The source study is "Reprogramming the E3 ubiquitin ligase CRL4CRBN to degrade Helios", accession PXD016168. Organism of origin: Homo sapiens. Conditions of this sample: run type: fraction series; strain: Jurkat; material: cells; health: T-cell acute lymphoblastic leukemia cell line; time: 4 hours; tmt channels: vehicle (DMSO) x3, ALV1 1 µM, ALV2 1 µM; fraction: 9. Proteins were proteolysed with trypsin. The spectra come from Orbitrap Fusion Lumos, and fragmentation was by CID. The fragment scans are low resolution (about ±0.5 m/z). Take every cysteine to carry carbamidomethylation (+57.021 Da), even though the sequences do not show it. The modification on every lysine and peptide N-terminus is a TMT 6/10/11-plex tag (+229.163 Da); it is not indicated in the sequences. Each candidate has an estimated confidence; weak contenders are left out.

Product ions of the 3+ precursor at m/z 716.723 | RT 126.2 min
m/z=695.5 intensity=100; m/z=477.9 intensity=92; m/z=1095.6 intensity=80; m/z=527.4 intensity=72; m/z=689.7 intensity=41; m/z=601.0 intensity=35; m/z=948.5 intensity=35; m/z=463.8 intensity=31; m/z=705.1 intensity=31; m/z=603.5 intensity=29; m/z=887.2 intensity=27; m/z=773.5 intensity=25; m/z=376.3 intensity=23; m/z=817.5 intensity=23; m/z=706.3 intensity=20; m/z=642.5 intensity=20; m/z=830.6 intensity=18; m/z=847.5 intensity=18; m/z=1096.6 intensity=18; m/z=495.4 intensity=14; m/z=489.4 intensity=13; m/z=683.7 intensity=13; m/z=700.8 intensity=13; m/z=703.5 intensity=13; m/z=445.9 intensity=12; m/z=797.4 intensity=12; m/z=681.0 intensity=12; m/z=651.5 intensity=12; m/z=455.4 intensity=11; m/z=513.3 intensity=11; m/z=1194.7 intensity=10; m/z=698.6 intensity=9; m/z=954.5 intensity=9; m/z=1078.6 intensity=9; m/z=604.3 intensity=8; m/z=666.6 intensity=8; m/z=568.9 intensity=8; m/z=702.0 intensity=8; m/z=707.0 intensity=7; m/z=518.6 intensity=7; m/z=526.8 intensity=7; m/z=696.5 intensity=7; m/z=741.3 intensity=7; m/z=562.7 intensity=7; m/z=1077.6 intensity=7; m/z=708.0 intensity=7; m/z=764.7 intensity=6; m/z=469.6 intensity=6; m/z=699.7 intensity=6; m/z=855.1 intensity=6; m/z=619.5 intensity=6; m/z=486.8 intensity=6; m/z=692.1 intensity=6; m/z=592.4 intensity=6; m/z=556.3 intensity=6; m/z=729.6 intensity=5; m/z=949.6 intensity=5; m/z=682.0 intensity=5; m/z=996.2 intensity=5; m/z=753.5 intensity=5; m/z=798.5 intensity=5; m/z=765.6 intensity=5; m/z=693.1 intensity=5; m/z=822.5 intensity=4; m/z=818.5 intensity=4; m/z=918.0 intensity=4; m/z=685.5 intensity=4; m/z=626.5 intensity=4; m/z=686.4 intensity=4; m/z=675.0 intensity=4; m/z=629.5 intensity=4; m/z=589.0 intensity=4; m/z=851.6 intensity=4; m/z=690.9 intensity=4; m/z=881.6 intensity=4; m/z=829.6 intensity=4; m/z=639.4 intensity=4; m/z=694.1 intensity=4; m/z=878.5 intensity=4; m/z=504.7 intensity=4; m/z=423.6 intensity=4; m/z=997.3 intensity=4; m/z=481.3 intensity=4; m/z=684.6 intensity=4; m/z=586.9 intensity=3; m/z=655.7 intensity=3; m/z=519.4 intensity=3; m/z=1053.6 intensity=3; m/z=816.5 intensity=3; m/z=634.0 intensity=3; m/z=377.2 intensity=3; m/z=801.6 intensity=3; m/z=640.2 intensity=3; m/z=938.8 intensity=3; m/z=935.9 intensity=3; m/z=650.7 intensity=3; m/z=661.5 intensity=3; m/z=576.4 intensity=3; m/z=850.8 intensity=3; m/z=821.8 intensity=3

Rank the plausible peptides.
GM(+15.99)GLVNHVFTEDNLK - almost certain, 99%

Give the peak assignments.
b7^2 477.9, y7 1095.6, b8^2 527.4, b9^2 601.0, y6 948.5, y3 603.5, b14^2 887.2, y1 376.3, b6 817.5, b10-H2O^2 642.5, b13^2 830.6, y5 847.5, y7+i 1096.6, y2 489.4, b5 703.5, b10^2 651.5, y8 1194.7, b7 954.5, y7-NH3 1078.6, y6+i 949.6, b6+i 818.5, b8 1053.6, y1+i 377.2